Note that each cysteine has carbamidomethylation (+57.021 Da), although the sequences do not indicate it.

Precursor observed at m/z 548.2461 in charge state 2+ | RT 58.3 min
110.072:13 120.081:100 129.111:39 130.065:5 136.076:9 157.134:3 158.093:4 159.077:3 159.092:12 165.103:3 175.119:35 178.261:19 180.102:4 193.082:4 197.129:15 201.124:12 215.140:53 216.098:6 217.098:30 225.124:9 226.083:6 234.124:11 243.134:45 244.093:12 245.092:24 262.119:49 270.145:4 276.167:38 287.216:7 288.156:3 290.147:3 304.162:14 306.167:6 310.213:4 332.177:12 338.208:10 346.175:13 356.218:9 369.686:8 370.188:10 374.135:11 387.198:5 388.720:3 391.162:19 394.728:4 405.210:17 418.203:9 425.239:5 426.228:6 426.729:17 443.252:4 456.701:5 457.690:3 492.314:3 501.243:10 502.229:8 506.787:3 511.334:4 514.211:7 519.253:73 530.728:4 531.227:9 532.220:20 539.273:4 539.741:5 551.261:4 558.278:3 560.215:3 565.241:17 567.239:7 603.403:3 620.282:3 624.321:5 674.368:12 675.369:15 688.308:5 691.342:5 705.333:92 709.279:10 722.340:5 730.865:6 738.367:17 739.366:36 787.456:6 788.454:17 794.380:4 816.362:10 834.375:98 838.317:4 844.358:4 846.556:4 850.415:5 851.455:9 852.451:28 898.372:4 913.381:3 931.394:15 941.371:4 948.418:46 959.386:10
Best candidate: FNEWNETR
Assignment confidence: 99%
Could also be: n/a
Monoisotopic mass: 1094.4781 Da | Precursor mass error: -0.4 ppm | Share of listed intensity explained: 49% | Bonds covered: 7 of 7 | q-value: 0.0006 | Taxon: Rhizobium etli
Fragment ions: 120.08 [imm(F)], 158.09 [y1-NH3], 159.09 [imm(W)], 175.12 [y1], 216.10 [int(NE-CO)], 226.08 [int(NE-H2O)], 234.12 [a2], 244.09 [int(NE)], 245.09 [b2-NH3], 262.12 [b2], 276.17 [y2], 374.14 [b3-NH3], 387.20 [y3-H2O], 391.16 [b3], 405.21 [y3], 501.24 [y4-H2O], 502.23 [y4-NH3], 519.25 [y4], 560.22 [b4-NH3], 688.31 [y5-NH3], 705.33 [y5], 816.36 [y6-H2O], 834.38 [y6], 931.39 [y7-NH3], 948.42 [y7]

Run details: Sampled organism(s): Rhizobium etli CFN 42. Recorded for this sample: strain: CFN42; material: free-living cells; setting: free-living culture; time: 6 h growth; medium: minimal medium with ammonium chloride and succinate. Protease for the digest: trypsin. The peptide ions were fragmented by HCD; the mass spectrometer was LTQ.